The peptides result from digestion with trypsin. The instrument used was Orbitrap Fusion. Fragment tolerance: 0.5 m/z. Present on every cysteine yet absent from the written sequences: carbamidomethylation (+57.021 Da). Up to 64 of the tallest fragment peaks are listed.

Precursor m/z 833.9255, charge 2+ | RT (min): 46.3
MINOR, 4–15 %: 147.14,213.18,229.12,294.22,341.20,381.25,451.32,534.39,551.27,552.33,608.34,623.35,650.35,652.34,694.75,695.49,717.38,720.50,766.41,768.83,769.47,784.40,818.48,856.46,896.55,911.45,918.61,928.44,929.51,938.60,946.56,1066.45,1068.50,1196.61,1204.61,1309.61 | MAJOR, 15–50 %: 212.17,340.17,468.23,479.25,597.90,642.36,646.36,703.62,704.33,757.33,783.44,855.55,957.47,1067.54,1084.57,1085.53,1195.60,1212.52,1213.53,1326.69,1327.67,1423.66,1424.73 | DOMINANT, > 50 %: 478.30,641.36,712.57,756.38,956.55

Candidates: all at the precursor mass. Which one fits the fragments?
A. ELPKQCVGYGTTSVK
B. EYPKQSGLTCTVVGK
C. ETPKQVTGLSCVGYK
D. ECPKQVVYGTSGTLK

It is A, ELPKQCVGYGTTSVK. Compare the matched b and y ions: 10 for A, 4 for B, 4 for C and 4 for D.

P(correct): 0.95
Ion assignments:
147.14	y1
911.45	y9
712.57	y13++
769.47	y14++
340.17	b3
468.23	b4
756.38	b6
855.55	b7
229.12	y2-NH3
1309.61	y12-H2O
451.32	b4-NH3
757.33	b6 isotope
856.46	b7 isotope